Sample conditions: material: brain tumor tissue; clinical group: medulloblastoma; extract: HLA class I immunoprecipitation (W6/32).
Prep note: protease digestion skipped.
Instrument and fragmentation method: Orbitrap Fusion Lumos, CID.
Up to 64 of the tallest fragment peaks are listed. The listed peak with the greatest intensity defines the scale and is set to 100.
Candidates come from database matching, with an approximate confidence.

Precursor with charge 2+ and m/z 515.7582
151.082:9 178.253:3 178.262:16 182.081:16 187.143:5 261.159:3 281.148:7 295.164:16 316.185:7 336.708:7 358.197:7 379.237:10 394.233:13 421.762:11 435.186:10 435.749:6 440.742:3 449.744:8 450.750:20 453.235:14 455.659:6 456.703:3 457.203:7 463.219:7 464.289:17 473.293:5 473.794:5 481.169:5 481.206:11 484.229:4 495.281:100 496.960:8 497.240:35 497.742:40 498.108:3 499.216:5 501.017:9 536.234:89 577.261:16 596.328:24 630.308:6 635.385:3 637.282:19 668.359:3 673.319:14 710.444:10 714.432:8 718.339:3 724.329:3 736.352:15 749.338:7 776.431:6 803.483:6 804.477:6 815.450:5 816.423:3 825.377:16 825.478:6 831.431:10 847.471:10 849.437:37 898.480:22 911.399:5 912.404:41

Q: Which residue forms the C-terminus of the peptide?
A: Tyrosine [Y].

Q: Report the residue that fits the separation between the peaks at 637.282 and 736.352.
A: Delta = 99.070; match: valine (V) (residue mass 99.068).

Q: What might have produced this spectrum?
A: GTEFTTVLY (99%)

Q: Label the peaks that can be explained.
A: y1 = 182.081 | y2 = 295.164 | y3 = 394.233 | b4 = 435.186 | y4 = 495.281 | b5 = 536.234 | y5 = 596.328 | b6 = 637.282 | b7-H2O = 718.339 | b7 = 736.352 | b8-H2O = 831.431 | b8 = 849.437

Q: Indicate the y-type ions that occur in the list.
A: y1, y2, y3, y4 and y5.

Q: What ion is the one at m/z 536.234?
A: That peak, m/z 536.234, is b5: the first 5 residues (GTEFT), charge 1+.